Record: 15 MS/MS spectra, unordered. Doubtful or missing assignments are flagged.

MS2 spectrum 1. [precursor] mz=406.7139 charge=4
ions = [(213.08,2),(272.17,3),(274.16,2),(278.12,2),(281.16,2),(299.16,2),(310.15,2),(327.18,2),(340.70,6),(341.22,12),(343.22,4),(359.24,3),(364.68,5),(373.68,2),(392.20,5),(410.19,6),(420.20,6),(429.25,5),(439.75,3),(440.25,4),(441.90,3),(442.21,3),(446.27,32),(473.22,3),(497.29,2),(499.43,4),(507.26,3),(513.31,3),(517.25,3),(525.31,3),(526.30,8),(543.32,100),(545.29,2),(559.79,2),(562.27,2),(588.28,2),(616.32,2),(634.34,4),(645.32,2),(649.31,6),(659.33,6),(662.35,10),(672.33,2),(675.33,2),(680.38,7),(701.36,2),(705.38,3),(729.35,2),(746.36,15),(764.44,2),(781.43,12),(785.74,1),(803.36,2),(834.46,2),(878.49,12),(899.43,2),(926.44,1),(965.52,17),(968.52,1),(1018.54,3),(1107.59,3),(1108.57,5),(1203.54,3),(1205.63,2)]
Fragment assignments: y3 at 359.24, y4 at 446.27, y5 at 543.32, y5^2 at 272.17, y6 at 680.38, y6^2 at 340.70, y7 at 781.43, y8 at 878.49, y8^2 at 439.75, y9 at 965.52, y11 at 1107.59, b4 at 420.20, b5 at 517.25, b6 at 588.28, b7 at 659.33, b8 at 746.36, b8^2 at 373.68, y4-NH3 at 429.25, y5-H2O at 525.31, y5-NH3 at 526.30, y10-H2O at 1018.54, y11-H2O^2 at 545.29, y13-H2O^2 at 662.35, b8-H2O^2 at 364.68, b10-H2O at 926.44
Candidate: PGQHPAASPTHPSAIR, almost certain
Chemical formula: C70H110N24O21
Theoretical neutral mass: 1622.8277 Da
Measured neutral mass: 1622.826 Da
Residues whose order the peaks leave open: P1-H4, A14-R16

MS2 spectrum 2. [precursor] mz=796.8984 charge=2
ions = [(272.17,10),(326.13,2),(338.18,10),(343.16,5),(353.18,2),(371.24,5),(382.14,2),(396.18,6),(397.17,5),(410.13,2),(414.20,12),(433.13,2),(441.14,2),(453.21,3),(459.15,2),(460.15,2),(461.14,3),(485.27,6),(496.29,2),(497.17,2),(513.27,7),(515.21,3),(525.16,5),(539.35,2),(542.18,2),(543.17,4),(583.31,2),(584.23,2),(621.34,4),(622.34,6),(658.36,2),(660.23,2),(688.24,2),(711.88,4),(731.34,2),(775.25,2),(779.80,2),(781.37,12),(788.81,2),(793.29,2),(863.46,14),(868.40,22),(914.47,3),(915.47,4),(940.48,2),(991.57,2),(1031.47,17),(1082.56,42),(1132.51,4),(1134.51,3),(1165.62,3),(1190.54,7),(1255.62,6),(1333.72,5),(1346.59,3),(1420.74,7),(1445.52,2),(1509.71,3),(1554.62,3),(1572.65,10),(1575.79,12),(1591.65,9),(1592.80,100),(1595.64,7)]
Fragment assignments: y2 at 338.18, y3 at 453.21, y7 at 863.46, y8 at 991.57, y8^2 at 496.29, y10 at 1165.62, y10^2 at 583.31, y12 at 1333.72, y13 at 1420.74, b6 at 515.21, b9^2 at 414.20, b10 at 940.48, b13 at 1255.62, y12-H2O^2 at 658.36, b7-H2O at 584.23, precursor at 1592.80
Candidate: GDSPASSKPISIN[+0.9840]YR, almost certain
Chemical formula: C68H109N19O25
Theoretical neutral mass: 1591.7842 Da
Measured neutral mass: 1591.782 Da
Residues whose order the peaks leave open: G1-D2, P4-A5, S11-I12, Y14-R15

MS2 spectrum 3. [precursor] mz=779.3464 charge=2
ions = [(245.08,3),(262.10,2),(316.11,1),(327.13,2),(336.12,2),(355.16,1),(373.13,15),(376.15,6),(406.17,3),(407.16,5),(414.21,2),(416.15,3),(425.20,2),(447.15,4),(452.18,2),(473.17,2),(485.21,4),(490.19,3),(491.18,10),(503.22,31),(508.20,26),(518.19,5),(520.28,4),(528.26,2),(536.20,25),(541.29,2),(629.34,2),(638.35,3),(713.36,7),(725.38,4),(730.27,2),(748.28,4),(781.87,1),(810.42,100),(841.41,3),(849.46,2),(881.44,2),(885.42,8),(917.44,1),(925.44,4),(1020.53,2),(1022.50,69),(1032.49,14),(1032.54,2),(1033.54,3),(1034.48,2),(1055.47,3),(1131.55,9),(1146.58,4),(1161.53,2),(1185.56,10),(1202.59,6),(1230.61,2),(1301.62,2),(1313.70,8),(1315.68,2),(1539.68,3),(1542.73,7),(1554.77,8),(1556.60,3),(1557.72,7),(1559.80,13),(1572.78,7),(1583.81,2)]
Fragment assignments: y3 at 406.17, y4 at 503.22, y6 at 713.36, y7 at 810.42, y8 at 925.44, y9 at 1022.50, y10 at 1185.56, b4 at 373.13, b5 at 536.20, b7 at 748.28, b10 at 1055.47, y4-H2O at 485.21, b5-H2O at 518.19, b7-H2O at 730.27, a5 at 508.20, int. ED at 245.08, int. AED at 316.11, int. DYP at 376.15, int. DYPD at 491.18, int. PDPPI at 520.28, int. PPIPHS at 629.34
Candidate: GAEDYPDPPIPHSY, almost certain
Chemical formula: C71H96N16O24
Theoretical neutral mass: 1556.6783 Da
Measured neutral mass: 1556.678 Da
Residues whose order the peaks leave open: G1-D4, P9-I10, H12-Y14

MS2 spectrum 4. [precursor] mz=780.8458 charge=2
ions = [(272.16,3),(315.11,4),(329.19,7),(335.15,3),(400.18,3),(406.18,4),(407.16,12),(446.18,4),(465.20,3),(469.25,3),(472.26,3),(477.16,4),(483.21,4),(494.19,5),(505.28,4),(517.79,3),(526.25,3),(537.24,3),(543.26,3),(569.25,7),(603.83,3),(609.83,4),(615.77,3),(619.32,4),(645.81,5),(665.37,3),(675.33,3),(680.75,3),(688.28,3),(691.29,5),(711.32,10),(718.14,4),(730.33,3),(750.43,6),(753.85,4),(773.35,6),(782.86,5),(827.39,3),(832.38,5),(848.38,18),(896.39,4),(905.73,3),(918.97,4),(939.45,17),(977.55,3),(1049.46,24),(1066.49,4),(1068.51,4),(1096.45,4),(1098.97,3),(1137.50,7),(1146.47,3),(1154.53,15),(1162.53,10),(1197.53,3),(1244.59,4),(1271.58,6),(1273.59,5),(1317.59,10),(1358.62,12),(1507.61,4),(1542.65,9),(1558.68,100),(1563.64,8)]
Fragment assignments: y6 at 711.32, y8 at 939.45, y10 at 1154.53, y11 at 1317.59, b3 at 407.16, b4 at 494.19, y10-NH3 at 1137.50, y10-NH3^2 at 569.25, b4-NH3 at 477.16
Candidate: NEYSQDLDAYNTK, more likely than not
Measured neutral mass: 1559.677 Da

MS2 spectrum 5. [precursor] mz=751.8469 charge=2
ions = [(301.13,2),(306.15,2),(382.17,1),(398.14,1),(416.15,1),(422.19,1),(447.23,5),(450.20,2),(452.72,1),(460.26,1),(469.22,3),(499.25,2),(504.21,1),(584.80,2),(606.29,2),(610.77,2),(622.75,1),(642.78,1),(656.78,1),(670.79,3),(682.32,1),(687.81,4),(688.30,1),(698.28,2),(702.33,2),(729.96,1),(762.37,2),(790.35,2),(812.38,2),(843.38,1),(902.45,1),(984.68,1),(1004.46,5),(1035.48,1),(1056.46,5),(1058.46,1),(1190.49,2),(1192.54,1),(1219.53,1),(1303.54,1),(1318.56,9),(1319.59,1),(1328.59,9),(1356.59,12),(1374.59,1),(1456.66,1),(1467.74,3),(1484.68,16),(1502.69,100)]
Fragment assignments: y3 at 447.23, y10 at 1318.56, b4 at 450.20, b7 at 812.38, b9 at 1056.46, b10 at 1219.53, b11 at 1356.59, y8-H2O at 1035.48, b5-NH3 at 504.21, a11 at 1328.59, precursor at 1502.69
Candidate: AINEAYKEDYHK with a sodium ion in place of a proton (+21.982 Da); the site is not settled, highly likely
Measured neutral mass: 1501.679 Da

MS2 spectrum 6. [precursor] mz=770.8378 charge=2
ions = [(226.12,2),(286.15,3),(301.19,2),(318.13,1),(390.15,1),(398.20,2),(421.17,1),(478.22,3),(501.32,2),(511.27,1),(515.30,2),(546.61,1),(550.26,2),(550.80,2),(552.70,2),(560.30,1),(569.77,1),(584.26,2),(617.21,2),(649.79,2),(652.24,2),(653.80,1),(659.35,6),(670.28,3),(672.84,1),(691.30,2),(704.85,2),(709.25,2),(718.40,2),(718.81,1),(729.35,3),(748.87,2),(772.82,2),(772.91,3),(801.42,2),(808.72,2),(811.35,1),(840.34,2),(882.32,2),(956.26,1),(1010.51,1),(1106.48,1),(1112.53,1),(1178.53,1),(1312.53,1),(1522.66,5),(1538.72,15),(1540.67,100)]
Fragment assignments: y5 at 659.35, b4 at 478.22, b7 at 882.32, y2-NH3 at 286.15, precursor at 1540.67
Candidate: VIQDC[+57.0215]EDENIQR with a sodium ion in place of a proton (+21.982 Da); the site is not settled, about even
Measured neutral mass: 1539.661 Da

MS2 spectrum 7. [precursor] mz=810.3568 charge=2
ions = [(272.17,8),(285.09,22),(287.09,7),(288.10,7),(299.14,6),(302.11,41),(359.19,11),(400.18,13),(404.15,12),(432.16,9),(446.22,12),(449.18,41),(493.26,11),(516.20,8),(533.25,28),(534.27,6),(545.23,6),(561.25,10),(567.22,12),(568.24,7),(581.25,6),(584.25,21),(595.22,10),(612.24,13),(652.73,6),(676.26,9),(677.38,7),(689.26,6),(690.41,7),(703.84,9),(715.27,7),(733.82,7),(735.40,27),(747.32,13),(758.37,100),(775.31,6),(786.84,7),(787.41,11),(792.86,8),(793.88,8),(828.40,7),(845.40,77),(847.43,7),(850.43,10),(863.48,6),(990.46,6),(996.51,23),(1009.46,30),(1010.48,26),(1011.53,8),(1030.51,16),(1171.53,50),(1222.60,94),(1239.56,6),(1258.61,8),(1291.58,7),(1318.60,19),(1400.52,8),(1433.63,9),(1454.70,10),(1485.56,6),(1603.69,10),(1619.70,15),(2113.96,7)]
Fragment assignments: y3 at 359.19, y4 at 446.22, y5 at 533.25, y7 at 758.37, y8 at 845.40, y10 at 1171.53, y11 at 1318.60, y12 at 1433.63, b2 at 302.11, b3 at 449.18, b4 at 612.24, b5 at 775.31, y9-H2O at 990.46, b2-NH3 at 285.09, b3-NH3 at 432.16, b4-NH3 at 595.22, a4 at 584.25, precursor at 1619.70, int. SPQS at 400.18
Candidate: WN[+0.9840]FYYSPQSSPDK, highly likely
Chemical formula: C76H98N16O24
Theoretical neutral mass: 1618.6940 Da
Measured neutral mass: 1618.699 Da
Residues whose order the peaks leave open: P7-Q8, P11-K13

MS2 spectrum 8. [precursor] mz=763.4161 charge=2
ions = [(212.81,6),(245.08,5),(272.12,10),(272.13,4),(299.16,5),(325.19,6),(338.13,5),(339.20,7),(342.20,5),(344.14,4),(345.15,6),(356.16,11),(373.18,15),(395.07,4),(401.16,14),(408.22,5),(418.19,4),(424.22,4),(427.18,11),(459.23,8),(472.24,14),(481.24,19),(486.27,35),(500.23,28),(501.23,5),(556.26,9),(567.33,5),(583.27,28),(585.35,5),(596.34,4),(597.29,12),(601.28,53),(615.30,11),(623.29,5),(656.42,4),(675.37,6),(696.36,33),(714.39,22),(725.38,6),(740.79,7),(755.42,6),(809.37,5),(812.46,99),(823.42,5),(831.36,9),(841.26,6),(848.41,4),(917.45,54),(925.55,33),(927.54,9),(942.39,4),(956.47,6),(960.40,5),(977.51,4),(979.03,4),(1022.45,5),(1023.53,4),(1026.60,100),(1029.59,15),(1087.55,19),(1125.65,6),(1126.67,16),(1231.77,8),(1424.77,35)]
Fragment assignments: y2 at 272.13, y3 at 373.18, y4 at 486.27, y7 at 812.46, y8 at 925.55, y9 at 1026.60, y10 at 1125.65, b3 at 272.12, b4 at 401.16, b5 at 500.23, b6 at 601.28, y3-NH3 at 356.16, b6-H2O at 583.27, b7-H2O at 696.36, b10-NH3 at 1023.53, a5 at 472.24
Candidate: GVDEVTIVNILTN[-17.0265]R, more likely than not
Measured neutral mass: 1524.818 Da

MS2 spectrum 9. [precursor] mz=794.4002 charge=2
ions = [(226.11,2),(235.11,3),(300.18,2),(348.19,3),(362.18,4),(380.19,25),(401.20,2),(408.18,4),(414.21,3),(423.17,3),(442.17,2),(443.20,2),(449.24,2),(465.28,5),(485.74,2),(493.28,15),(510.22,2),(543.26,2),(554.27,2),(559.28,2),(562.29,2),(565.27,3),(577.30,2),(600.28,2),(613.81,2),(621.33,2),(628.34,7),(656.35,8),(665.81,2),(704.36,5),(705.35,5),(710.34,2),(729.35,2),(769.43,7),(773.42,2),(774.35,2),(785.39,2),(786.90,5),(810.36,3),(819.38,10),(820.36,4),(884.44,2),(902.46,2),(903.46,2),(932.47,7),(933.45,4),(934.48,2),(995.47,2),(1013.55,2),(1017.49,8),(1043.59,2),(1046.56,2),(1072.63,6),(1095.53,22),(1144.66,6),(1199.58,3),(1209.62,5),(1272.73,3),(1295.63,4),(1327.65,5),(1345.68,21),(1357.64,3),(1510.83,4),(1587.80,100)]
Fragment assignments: y6 at 704.36, y7 at 819.38, y8 at 932.47, y9 at 1095.53, y11 at 1345.68, b3 at 380.19, b4 at 493.28, b5 at 656.35, b6 at 769.43, b7 at 884.44, b10 at 1199.58, b10^2 at 600.28, y11-H2O at 1327.65, y12-NH3^2 at 729.35, b3-H2O at 362.18, b11-NH3 at 1295.63, a4 at 465.28, precursor-H2O^2 at 785.39, precursor at 1587.80, int. HLY at 414.21, int. EHLY at 543.26
Candidate: LEHLYLN[+0.9840]NNSIEK, highly likely
Chemical formula: C70H110N18O24
Theoretical neutral mass: 1586.7940 Da
Measured neutral mass: 1586.786 Da
Residues whose order the peaks leave open: L1-E2, N8-S10, I11-K13

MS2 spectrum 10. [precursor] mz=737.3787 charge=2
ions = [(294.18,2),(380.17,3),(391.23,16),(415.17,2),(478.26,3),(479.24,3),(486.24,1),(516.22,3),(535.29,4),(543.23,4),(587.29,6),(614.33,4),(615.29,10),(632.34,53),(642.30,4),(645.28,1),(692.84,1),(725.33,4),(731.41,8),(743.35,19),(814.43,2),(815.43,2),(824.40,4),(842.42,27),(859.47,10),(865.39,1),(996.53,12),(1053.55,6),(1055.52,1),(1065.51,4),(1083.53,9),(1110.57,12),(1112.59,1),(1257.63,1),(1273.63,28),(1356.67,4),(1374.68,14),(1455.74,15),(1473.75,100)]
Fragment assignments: y2 at 294.18, y3 at 391.23, y4 at 478.26, y5 at 535.29, y6 at 632.34, y7 at 731.41, y8 at 859.47, y9 at 996.53, y10 at 1053.55, y11 at 1110.57, y12 at 1273.63, y13 at 1374.68, b6 at 615.29, b7 at 743.35, b8 at 842.42, b11 at 1083.53, y6-H2O at 614.33, y13-H2O at 1356.67, b7-H2O at 725.33, b11-H2O at 1065.51, a6 at 587.29, a8 at 814.43, a11 at 1055.52, precursor at 1473.75, int. GGHQ at 380.17, int. YGGH at 415.17, int. PGSPF at 486.24
Candidate: VTYGGHQVPGSPFK, almost certain
Chemical formula: C68H100N18O19
Theoretical neutral mass: 1472.7412 Da
Measured neutral mass: 1472.743 Da
Residues whose order the peaks leave open: F13-K14

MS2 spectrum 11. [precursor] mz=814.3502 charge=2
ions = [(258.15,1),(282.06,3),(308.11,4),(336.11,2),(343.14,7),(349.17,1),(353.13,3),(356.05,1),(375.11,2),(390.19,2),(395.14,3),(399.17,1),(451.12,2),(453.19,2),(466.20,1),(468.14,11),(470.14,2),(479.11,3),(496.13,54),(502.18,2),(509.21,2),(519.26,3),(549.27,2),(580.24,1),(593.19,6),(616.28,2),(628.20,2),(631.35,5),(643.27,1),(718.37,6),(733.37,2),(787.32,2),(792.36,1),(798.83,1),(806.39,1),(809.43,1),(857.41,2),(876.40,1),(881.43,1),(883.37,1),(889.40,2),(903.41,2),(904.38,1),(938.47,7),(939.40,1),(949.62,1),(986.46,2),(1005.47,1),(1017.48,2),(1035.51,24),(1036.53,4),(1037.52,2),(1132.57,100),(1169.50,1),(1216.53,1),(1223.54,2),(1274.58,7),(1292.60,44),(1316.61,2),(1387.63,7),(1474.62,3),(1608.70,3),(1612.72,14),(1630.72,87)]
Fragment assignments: y3 at 390.19, y5 at 631.35, y6 at 718.37, y7 at 881.43, y8 at 938.47, y9 at 1035.51, y10 at 1132.57, y11 at 1292.60, b2 at 336.11, b3 at 496.13, b4 at 593.19, y2-H2O at 258.15, y9-H2O at 1017.48, y11-H2O at 1274.58, a2 at 308.11, a3 at 468.14
Candidate: C[+119.0041]IC[+57.0215]PPGYSLQNEK, highly likely
Chemical formula: C67H106N18O23S3
Theoretical neutral mass: 1626.6840 Da
Measured neutral mass: 1626.686 Da
Residues whose order the peaks leave open: C1-I2, L9-Q10, N11-K13

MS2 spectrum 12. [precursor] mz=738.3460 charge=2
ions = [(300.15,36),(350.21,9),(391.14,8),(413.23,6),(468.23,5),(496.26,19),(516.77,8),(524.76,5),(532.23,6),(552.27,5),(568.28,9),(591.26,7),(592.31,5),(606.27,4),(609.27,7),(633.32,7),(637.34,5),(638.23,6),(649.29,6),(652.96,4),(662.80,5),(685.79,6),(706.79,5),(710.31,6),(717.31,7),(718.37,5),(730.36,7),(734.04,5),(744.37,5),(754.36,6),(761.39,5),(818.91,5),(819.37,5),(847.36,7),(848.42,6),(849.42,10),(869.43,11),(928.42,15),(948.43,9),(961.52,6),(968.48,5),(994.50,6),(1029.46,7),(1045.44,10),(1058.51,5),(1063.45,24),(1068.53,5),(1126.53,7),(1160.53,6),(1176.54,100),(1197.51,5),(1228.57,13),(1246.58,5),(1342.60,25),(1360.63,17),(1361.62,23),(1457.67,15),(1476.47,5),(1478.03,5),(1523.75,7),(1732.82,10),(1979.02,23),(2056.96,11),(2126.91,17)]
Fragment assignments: y3 at 300.15, y4 at 413.23, b5 at 609.27, b6 at 710.31, b7 at 847.36, b8 at 948.43, b9 at 1063.45, b9^2 at 532.23, b10 at 1176.54, b12 at 1360.63, y8-H2O at 849.42, b3-H2O at 391.14, b5-H2O at 591.26, b9-H2O at 1045.44, b12-H2O at 1342.60
Candidate: FTC[+57.0215]TVTHTDLPSP, almost certain
Chemical formula: C64H98N16O22S
Theoretical neutral mass: 1474.6762 Da
Measured neutral mass: 1474.677 Da
Residues whose order the peaks leave open: F1-V5, P11-S12

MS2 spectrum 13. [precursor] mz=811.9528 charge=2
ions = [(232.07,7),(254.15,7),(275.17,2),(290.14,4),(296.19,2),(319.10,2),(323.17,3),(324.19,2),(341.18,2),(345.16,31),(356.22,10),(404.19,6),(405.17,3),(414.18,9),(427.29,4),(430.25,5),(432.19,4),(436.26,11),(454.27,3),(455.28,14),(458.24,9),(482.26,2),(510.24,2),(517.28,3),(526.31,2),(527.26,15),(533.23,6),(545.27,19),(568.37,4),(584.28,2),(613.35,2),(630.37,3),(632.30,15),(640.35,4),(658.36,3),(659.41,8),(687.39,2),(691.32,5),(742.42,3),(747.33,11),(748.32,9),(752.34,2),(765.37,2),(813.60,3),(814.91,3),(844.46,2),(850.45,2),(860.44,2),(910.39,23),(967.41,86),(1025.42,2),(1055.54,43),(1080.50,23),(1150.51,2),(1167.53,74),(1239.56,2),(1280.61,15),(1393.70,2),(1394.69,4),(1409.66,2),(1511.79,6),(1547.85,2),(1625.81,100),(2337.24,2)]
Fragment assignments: y8 at 742.42, y11 at 1055.54, b3 at 356.22, b4 at 455.28, b5 at 568.37, a4 at 427.29
Candidate: IIEVIPDTPAEAGGLK, about even
Measured neutral mass: 1621.891 Da

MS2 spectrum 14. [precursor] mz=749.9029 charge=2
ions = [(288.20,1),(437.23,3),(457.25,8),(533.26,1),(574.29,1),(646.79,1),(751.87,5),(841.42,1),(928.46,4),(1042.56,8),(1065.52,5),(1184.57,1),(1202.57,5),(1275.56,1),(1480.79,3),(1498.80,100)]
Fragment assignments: no ion series assigned
Candidate: unknown
Measured neutral mass: 1497.791 Da

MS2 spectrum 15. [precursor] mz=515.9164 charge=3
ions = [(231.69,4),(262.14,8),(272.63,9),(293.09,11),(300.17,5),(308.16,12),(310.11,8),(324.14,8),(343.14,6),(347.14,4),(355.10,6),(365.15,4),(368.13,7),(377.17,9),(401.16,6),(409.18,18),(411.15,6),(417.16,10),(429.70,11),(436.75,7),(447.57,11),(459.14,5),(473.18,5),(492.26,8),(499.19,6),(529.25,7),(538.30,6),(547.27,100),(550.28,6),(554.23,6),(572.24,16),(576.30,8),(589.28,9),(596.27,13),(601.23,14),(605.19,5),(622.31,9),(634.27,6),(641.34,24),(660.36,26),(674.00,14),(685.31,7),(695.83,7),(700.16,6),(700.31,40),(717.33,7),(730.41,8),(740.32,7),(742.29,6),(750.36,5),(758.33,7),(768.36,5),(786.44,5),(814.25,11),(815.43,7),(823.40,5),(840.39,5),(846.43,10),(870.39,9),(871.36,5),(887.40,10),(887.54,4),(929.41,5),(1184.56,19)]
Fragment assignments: y2 at 262.14, y3 at 377.17, y5 at 547.27, y6 at 660.36, y7 at 846.43, b4 at 409.18, b5 at 572.24, b6 at 700.31, b5-H2O at 554.23, b10-H2O^2 at 576.30, int. GHD at 310.11, int. GLN[+0.9840]D at 401.16, int. GHDY at 473.18
Candidate: VGHDYQWIGLN[+0.9840]DK, almost certain
Chemical formula: C70H100N18O22
Theoretical neutral mass: 1544.7260 Da
Measured neutral mass: 1544.727 Da
Residues whose order the peaks leave open: V1-D4, G9-L10, D12-K13

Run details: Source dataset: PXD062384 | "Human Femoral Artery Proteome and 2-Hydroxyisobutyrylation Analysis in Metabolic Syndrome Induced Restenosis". The sample was obtained from Homo sapiens. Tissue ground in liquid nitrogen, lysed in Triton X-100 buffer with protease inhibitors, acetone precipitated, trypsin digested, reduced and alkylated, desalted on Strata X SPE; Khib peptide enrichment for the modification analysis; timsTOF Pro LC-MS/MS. Peptides were produced with trypsin as the protease. Run on timsTOF Pro. Fragment m/z values are singly charged equivalents where a charge could be assigned, and as recorded otherwise.